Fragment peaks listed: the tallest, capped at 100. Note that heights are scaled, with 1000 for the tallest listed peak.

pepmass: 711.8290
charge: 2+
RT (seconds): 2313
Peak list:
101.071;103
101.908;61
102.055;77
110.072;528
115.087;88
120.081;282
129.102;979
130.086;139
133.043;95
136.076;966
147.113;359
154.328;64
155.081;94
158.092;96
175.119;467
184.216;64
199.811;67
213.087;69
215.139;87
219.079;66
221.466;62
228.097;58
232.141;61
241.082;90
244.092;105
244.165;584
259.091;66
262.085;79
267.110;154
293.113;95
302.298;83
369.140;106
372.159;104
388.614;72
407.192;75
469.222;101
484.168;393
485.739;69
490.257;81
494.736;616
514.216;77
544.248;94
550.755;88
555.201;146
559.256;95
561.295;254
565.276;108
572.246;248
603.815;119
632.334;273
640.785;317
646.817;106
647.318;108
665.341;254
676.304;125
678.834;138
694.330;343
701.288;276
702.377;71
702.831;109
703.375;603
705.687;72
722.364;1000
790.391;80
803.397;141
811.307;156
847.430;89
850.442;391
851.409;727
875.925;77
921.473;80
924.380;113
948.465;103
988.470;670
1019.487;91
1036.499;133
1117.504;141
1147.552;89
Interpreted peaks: 175.119 y1+ +R, 469.222 y3+ +YM, 665.341 y5+ +PV, 722.364 y6+ +G, 851.409 y7+ +E, 988.470 y8+ +H, 494.736 y8++, 640.785 y10++ +YE, 676.304 y11++ +A, 572.246 b5+, 701.288 b6+ +E, 1117.504 b10+, 559.256 b10++, 158.092 y1-NH3+, 115.087 a2+, 544.248 a5+, 155.081 GP internal, 267.110 EH internal, 293.113 YE internal, 102.055 Imm-E, 110.072 Imm-H, 136.076 Imm-Y
Best candidate: AAYEHEGPVYMR
Match confidence: high
PTMs: none | Monoisotopic mass: 1421.6398 Da | Mass error: +2.6 ppm | Matched intensity: 45% | Cleavages seen: 9 of 11 | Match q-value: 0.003 | Order not fixed by the main ion series: Y3-E4, P8-V9

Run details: The enzyme used for digestion was trypsin.